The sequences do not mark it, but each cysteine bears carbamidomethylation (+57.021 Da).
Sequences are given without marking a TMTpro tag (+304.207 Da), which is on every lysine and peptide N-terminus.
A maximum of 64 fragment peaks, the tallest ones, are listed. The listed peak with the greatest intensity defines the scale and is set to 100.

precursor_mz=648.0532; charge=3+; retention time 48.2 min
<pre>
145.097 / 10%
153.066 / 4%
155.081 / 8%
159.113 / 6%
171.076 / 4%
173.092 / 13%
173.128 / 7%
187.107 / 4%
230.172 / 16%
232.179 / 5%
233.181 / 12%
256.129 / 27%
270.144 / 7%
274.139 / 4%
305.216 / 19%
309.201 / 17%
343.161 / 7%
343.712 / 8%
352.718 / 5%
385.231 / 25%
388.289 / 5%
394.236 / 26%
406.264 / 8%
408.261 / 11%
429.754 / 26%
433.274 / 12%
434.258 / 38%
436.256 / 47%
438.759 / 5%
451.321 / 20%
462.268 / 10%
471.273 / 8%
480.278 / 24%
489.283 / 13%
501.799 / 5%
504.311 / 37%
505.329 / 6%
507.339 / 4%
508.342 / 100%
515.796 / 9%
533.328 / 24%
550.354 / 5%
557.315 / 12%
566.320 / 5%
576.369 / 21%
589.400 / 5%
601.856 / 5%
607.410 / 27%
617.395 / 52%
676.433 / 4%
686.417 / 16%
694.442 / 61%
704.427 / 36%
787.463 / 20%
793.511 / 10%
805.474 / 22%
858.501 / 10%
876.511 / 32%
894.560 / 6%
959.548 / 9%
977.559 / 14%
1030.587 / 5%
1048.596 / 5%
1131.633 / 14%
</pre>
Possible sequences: {"QALSTATATVSVGK": 0.99}
Mods: only the fixed ones | Elemental formula: C72[13C]14H150N18[15N]4O27 | Calculated monoisotopic mass: 1941.1392 Da | Explained intensity: 58% | Backbone bonds with an ion: 13 of 13 | Protein match: Epiplakin (EPPK1, P58107) | Position in protein: 489-502 | Taxon: Homo sapiens | Measured neutral mass: 1941.138 Da
Peak labels:
<pre>
145.097 / 10% = TA-CO internal
153.066 / 4% = unknown
155.081 / 8% = TA-H2O internal
159.113 / 6% = VS-CO internal
171.076 / 4% = unknown
173.092 / 13% = TA internal
173.128 / 7% = unknown
187.107 / 4% = VS internal
230.172 / 16% = unknown
232.179 / 5% = unknown
233.181 / 12% = unknown
256.129 / 27% = TAT-H2O internal
270.144 / 7% = unknown
274.139 / 4% = TAT internal
305.216 / 19% = tag ion
309.201 / 17% = unknown
343.161 / 7% = unknown
343.712 / 8% = unknown
352.718 / 5% = unknown
385.231 / 25% = unknown
388.289 / 5% = unknown
394.236 / 26% = unknown
406.264 / 8% = unknown
408.261 / 11% = unknown
429.754 / 26% = unknown
433.274 / 12% = b1
434.258 / 38% = unknown
436.256 / 47% = unknown
438.759 / 5% = unknown
451.321 / 20% = y1
462.268 / 10% = unknown
471.273 / 8% = unknown
480.278 / 24% = unknown
489.283 / 13% = unknown
501.799 / 5% = unknown
504.311 / 37% = b2
505.329 / 6% = unknown
507.339 / 4% = unknown
508.342 / 100% = y2
515.796 / 9% = unknown
533.328 / 24% = unknown
550.354 / 5% = unknown
557.315 / 12% = unknown
566.320 / 5% = unknown
576.369 / 21% = unknown
589.400 / 5% = a3
601.856 / 5% = unknown
607.410 / 27% = y3
617.395 / 52% = b3
676.433 / 4% = y4-H2O
686.417 / 16% = b4-H2O
694.442 / 61% = y4
704.427 / 36% = b4
787.463 / 20% = b5-H2O
793.511 / 10% = y5
805.474 / 22% = b5
858.501 / 10% = b6-H2O
876.511 / 32% = b6
894.560 / 6% = y6
959.548 / 9% = b7-H2O
977.559 / 14% = b7
1030.587 / 5% = b8-H2O
1048.596 / 5% = b8
1131.633 / 14% = b9-H2O
</pre>

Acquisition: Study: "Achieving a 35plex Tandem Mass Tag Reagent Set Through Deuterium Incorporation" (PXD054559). The sample comes from Homo sapiens. Experimental condition: material: cells. The digestion used trypsin. The spectra were recorded with HCD fragmentation.